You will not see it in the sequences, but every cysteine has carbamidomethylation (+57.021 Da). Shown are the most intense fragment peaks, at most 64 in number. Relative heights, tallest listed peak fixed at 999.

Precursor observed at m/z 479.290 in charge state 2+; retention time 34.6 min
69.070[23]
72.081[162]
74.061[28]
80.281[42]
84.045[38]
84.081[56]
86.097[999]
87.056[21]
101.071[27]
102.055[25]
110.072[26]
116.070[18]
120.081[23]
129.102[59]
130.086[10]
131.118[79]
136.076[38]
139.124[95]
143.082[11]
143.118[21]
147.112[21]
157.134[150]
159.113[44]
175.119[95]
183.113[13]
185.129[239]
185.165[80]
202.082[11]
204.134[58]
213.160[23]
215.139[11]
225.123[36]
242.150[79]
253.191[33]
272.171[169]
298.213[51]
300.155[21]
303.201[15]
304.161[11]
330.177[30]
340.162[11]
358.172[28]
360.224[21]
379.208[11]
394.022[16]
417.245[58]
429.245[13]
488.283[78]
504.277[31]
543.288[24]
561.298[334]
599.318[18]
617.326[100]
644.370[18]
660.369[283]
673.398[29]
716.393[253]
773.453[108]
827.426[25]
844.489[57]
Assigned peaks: 147.112: y1; 204.134: y2; 303.201: y3; 360.224: y4; 417.245: y5; 504.277: y6; 561.298: y7; 660.369: y8; 773.453: y9; 844.489: y10; 185.129: b2; 298.213: b3; 129.102: y1-H2O; 130.086: y1-NH3; 543.288: y7-H2O; 157.134: a2; 185.165: internal IV-CO; 202.082: internal GSG; 213.160: internal IV; 72.081: V immonium; 84.081: K-NH3 immonium; 86.097: L/I immonium
Peptide matches:
#1 IAIVGSGGVGK, probability 99%
Modified residues: none; Chemical formula: C42H76N12O13; Monoisotopic mass: 956.5655 Da; Intensity explained: 63%; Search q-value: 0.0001; Protein: Putative ral (A0A3Q0KGP3); Protein's organism: Schistosoma mansoni; Observed mass: 956.565 Da

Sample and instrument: The origin of the sample is Schistosoma mansoni. Sample details: material: esophageal fragment; time: adult, 45 days after mouse infection. Digestion enzyme: trypsin.